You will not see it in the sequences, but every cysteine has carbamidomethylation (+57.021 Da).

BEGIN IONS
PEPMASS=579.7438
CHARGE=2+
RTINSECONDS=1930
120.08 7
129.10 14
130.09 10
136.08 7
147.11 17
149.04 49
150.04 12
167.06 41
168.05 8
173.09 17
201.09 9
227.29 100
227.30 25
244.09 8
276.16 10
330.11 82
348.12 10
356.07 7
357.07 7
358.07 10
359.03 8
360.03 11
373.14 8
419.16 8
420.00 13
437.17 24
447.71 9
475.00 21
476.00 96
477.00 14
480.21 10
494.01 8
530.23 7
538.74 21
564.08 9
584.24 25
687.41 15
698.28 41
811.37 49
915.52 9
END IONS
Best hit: unknown
Observed mass: 1157.473 Da

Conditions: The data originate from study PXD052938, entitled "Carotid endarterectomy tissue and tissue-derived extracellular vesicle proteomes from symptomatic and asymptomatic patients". This sample is of Homo sapiens origin. Digested with trypsin. Mass spectrometer Orbitrap Exploris 480, fragmentation HCD.